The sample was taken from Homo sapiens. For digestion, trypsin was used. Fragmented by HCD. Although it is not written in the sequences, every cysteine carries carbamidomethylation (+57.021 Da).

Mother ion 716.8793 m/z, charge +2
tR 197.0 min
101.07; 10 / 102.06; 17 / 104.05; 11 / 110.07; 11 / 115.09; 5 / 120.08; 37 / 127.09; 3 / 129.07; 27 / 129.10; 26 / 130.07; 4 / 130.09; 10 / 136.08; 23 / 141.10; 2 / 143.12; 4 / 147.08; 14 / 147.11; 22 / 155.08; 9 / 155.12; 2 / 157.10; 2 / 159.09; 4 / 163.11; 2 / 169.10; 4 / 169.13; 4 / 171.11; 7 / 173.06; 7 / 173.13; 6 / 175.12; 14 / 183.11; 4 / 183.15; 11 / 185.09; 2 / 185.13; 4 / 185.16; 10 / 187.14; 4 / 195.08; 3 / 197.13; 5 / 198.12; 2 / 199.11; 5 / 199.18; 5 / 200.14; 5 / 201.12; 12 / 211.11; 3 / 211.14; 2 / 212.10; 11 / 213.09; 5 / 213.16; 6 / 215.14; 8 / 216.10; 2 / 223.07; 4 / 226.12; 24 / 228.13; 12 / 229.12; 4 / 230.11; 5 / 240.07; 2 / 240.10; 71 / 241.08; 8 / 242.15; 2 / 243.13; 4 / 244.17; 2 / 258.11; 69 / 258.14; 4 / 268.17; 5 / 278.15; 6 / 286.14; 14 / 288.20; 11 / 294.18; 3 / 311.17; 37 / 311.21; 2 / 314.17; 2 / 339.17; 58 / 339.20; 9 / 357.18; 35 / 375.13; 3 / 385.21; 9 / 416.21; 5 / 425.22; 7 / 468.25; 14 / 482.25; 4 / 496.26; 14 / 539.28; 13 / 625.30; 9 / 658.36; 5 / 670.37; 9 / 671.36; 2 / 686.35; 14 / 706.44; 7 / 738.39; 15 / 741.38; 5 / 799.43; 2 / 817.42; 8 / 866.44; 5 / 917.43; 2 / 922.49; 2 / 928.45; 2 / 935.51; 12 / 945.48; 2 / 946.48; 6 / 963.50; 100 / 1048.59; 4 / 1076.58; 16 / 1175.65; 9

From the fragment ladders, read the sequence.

The uncharged mass of the precursor at m/z 716.8793 (2+) is 1431.744 Da.

y series, reading in from the C-terminus, initial value water plus a proton (19.018):
y1 147.11: +128.09 = K
y2 278.15: +131.04 = M
y3 425.22: +147.07 = F
y4 496.26: +71.04 = A
y5 625.30: +129.04 = E
y6 738.39: +113.09 = L/I
y7 866.44: +128.05 = Q
y8 963.50: +97.06 = P
y9 1076.58: +113.08 = L/I
y10 1175.65: +99.07 = V
The gap from the last y ion to the whole peptide (MH+) is 257.10, which corresponds to a gap that fits A + W, or C(+57.02) + P, or E + Q (order open)

b fragments, read from the N-terminus, starting with one proton (1.007):
b2 258.11: +257.10 = a gap that fits A + W, or C(+57.02) + P, or E + Q (order open)
b3 357.18: +99.07 = V

Reading, N- to C-terminus: [257.10 Da]VLPQLEAFMK (unresolved stretches are given as masses). Leu and Ile weigh the same, so both are written L.

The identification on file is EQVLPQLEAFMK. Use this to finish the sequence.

Gap 257.10 -> EQ (257.101)
The peptide's calculated mass is 1431.743 Da.

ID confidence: 99%
Assignments: 101.07 imm(Q), 102.06 a1, 104.05 imm(M), 120.08 imm(F), 129.10 y1-H2O, 130.09 y1-NH3, 147.11 y1, 183.15 internal LP-CO, 185.16 internal VL-CO, 198.12 internal PQ-CO, 200.14 internal QV-CO, 211.14 internal LP, 213.16 internal VL, 215.14 internal LE-CO, 226.12 internal PQ, 228.13 internal QV, 230.11 a2, 240.10 b2-H2O, 241.08 b2-NH3, 242.15 internal QL, 243.13 internal LE, 258.11 b2, 278.15 y2, 314.17 internal LEA, 339.17 b3-H2O, 339.20 internal LPQ, 357.18 b3, 425.22 y3, 468.25 internal PQLE, 482.25 y8^2, 496.26 y4, 539.28 internal PQLEA, 625.30 y5, 686.35 internal PQLEAF, 738.39 y6, 866.44 y7, 945.48 y8-H2O, 946.48 y8-NH3, 963.50 y8, 1076.58 y9, 1175.65 y10